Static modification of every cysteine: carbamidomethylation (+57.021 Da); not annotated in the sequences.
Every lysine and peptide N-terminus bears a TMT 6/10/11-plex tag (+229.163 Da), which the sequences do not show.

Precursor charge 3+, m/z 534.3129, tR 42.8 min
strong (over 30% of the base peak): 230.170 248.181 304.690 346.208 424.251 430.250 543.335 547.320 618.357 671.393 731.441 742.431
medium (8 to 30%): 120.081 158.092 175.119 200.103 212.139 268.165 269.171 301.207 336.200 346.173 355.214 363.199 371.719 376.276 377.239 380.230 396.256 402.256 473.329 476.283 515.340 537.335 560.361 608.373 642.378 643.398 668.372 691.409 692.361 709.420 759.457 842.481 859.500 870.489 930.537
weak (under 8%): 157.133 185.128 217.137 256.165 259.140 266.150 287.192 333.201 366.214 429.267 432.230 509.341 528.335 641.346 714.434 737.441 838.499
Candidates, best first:
1. AELQAQLAALSTR, probability 0.99
Mods: only the fixed ones
Chemical formula: C66[13C]4H122N19[15N]O22
Calculated monoisotopic mass: 1599.9147 Da
Share of listed intensity explained: 51%
Bonds covered: 11 of 12
Source protein: Golgin A3 (Golga3, D3ZLD5)
Residues the ladder does not order: S11-T12
Fragment assignments: 157.133 internal LA-CO | 158.092 y1-NH3 | 175.119 y1 | 185.128 internal LA | 200.103 internal QA | 230.170 tag ion | 256.165 internal LAA | 259.140 y2-NH3 | 301.207 b1 | 346.173 y3-NH3 | 363.199 y3 | 402.256 a2 | 430.250 b2 | 476.283 y4 | 515.340 a3 | 543.335 b3 | 547.320 y5 | 618.357 y6 | 643.398 a4 | 671.393 b4 | 714.434 a5 | 731.441 y7 | 742.431 b5 | 842.481 y8-NH3 | 859.500 y8 | 870.489 b6 | 930.537 y9

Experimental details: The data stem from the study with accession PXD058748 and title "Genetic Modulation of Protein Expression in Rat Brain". Sample: Rattus norvegicus. Experimental condition: material: whole brain. Digested with trypsin. The fragmentation method was HCD, and the measurements were made on Orbitrap Fusion.